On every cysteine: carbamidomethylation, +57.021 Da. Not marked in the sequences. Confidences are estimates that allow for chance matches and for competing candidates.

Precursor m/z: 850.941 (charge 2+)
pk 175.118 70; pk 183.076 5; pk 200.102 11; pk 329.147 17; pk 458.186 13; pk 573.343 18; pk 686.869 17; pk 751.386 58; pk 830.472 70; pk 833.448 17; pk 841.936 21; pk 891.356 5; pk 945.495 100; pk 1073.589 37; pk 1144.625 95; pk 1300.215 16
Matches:
  AQEEVAKDKEGLVER (99%)
Modifications: none | Elemental formula: C71H121N21O27 | Backbone bonds with an ion: 8 of 14 | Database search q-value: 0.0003 | Observed mass: 1699.867 Da | Order taken from the database: A1-Q2, K9-E14
Interpreted peaks: 175.118 = y1 +R; 830.472 = y7; 945.495 = y8 +D; 1073.589 = y9 +K; 1144.625 = y10 +A; 686.869 = y12^2+ +EV; 751.386 = y13^2+ +E; 200.102 = b2 +AQ; 329.147 = b3 +E; 458.186 = b4 +E; 183.076 = b2-NH3; 841.936 = p-H2O^2+

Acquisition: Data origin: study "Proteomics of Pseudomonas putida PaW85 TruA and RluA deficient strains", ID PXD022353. The specimen is from Pseudomonas putida KT2440. Sample details: strain: PaW85 (KT2440 isogenic); material: whole cells; genotype: rluA deletion; medium: M9 glucose + casamino acids; time: mid-log phase. Proteolytic enzyme: trypsin. Instrument for these spectra: LTQ Orbitrap XL.